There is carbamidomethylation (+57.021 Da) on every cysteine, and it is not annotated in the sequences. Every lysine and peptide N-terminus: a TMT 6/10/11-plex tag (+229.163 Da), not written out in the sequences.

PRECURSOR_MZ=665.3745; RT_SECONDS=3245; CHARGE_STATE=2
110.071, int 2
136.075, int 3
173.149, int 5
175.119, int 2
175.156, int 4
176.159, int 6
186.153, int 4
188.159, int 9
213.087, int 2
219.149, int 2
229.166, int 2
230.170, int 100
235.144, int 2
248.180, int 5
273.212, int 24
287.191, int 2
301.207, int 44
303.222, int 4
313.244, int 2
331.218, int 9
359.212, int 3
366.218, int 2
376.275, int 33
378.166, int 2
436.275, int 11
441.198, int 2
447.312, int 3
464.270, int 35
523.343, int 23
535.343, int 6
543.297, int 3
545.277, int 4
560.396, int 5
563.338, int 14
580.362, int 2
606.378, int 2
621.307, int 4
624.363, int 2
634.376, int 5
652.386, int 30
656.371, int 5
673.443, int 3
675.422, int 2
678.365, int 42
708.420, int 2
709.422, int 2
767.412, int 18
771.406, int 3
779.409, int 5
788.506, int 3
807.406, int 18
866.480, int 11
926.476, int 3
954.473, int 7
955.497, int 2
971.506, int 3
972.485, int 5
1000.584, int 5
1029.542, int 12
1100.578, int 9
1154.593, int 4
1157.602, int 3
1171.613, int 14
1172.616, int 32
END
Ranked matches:
  AYVDEFK (prob. 99%)
Molecular formula: C57[13C]8H98N10[15N]2O17 | Calculated mass: 1328.7382 Da | Explained intensity: 71% | Cleavages seen: 6 of 6 | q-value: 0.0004 | Neutral mass: 1328.734 Da | Order taken from the database: none
Marked peaks: 376.275 -> y1; 523.343 -> y2; 652.386 -> y3; 767.412 -> y4; 866.480 -> y5; 1029.542 -> y6; 301.207 -> b1; 464.270 -> b2; 563.338 -> b3; 678.365 -> b4; 807.406 -> b5; 954.473 -> b6; 634.376 -> y3-18; 273.212 -> a1; 436.275 -> a2; 535.343 -> a3; 779.409 -> a5; 926.476 -> a6; 656.371 -> p-18^2+; 378.166 -> int(YVD); 136.075 -> imm. Y; 230.170 -> whole tag

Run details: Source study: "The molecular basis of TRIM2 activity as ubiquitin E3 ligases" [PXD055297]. The study's record names Homo sapiens and Mus musculus. Experimental condition: method: TMT isobaric labelling, high pH reversed-phase fractionation, nanoLC-MS/MS DDA; fraction: fraction 11. The proteins underwent trypsin digestion. Fragmented by HCD.